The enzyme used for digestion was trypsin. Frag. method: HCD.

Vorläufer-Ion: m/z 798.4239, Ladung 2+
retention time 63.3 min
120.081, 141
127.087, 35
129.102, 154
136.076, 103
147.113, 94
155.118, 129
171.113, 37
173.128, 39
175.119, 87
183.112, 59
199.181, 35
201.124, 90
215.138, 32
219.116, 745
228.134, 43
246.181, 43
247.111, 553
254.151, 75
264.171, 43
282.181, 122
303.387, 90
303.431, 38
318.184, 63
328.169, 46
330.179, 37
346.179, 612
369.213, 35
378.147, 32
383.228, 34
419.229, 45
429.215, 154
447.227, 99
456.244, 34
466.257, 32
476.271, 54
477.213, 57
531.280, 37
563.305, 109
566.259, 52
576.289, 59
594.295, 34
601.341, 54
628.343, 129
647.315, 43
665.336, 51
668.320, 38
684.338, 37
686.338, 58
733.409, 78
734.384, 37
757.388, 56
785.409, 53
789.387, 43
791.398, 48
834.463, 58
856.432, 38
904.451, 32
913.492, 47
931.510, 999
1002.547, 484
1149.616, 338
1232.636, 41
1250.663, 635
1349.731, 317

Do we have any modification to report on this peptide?
Yes, it has oxidation on M1.

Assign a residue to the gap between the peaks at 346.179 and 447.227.
The spacing comes out at 101.048. That corresponds to threonine (T), residue mass 101.048.

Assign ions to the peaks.
immonium F 120.081
y1-H2O+ 129.102
y1+ 147.113
internal GL 171.113
internal VT-CO 173.128
b2-CH4SO+ 183.112
internal VT 201.124
a2+ 219.116
y2+ 246.181
b2+ 247.111
b3-CH4SO+ 282.181
a3+ 318.184
b3-H2O+ 328.169
b3+ 346.179
internal PTGL 369.213
b4-CH4SO+ 383.228
a4+ 419.229
b4-H2O+ 429.215
b4+ 447.227
internal PTGLS 456.244
y9++ 466.257
y4+ 476.271
y5+ 563.305
b5-H2O+ 576.289
b5+ 594.295
b6+ 665.336
y7+ 733.409
y8+ 834.463
y9-H2O+ 913.492
y9+ 931.510
y10+ 1002.547
y11+ 1149.616
y12+ 1250.663
y13+ 1349.731

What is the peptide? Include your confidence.
* M(+15.99)VVTFAPTGLSTEVK (confident)

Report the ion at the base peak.
The annotation at m/z 931.510 is y9+, which stands for the last 9 residues (PTGLSTEVK), charge 1+.

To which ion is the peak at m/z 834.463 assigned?
The ion y8+ accounts for m/z 834.463: the last 8 residues (TGLSTEVK), charge 1+.

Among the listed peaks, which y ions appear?
y1, y2, y4, y5, y7, y8, y9, y10, y11, y12 and y13.

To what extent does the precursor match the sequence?
Since the calculated m/z is 798.4211, the error works out to +3.5 ppm.